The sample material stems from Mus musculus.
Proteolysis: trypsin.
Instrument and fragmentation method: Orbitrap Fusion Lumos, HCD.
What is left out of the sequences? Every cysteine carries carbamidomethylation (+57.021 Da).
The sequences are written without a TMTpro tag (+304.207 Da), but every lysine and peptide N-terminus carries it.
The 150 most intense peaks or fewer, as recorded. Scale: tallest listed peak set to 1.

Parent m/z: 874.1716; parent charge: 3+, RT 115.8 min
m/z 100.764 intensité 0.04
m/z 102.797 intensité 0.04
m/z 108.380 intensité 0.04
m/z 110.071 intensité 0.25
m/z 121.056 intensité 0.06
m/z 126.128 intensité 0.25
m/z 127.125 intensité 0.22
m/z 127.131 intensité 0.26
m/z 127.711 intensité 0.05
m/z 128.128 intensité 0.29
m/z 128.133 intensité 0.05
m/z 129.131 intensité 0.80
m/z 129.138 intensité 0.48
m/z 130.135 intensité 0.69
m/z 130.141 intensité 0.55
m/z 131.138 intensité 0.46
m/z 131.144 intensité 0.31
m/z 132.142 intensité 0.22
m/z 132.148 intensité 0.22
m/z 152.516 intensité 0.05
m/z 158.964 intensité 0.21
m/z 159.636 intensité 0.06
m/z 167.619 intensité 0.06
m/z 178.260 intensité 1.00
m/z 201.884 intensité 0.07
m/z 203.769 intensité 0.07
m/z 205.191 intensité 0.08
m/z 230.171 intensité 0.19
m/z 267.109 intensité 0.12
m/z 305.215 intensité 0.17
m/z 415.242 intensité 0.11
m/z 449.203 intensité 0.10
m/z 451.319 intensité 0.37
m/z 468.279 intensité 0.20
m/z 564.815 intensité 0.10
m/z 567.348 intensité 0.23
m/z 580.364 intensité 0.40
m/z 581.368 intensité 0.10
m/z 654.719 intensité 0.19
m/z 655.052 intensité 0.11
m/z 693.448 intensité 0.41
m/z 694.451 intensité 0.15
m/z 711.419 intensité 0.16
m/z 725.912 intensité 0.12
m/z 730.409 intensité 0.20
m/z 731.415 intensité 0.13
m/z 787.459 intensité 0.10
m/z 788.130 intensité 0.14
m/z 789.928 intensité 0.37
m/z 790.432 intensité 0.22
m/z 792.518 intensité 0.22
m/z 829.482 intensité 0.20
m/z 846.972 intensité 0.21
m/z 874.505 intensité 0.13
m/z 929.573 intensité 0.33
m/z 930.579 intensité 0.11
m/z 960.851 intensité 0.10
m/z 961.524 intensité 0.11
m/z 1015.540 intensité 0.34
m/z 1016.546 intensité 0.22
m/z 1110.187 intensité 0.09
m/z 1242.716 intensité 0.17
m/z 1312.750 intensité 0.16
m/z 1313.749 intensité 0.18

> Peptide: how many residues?
Residues: 17.

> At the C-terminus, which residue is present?
Lysine, i.e. K.

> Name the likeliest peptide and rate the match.
YVYVADILAHEIHVLEK
Posterior probability: 0.99

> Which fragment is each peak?
y1+ = 451.319, y2+ = 580.364, y3+ = 693.448, y4+ = 792.518, y5+ = 929.573, b1+ = 468.279, b2+ = 567.348, b3+ = 730.409, b4+ = 829.482, b6+ = 1015.540, b9+ = 1312.750, b11++ = 789.928, internal HE = 267.109, internal YVAD = 449.203, immonium H = 110.071, whole tag = 305.215, tag reporter = 126.128, tag reporter = 127.125, tag reporter = 127.131, tag reporter = 128.128, tag reporter = 128.133, tag reporter = 129.131, tag reporter = 129.138, tag reporter = 130.135, tag reporter = 130.141, tag reporter = 131.138, tag reporter = 131.144, tag reporter = 132.142, tag reporter = 132.148, y2+ isotope = 581.368, y3+ isotope = 694.451, b3+ isotope = 731.415, b11++ isotope = 790.432, y5+ isotope = 930.579, b6+ isotope = 1016.546, b9+ isotope = 1313.749

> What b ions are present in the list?
b1, b2, b3, b4, b6, b9 and b11.

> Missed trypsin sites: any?
None.

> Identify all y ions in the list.
y1, y2, y3, y4 and y5.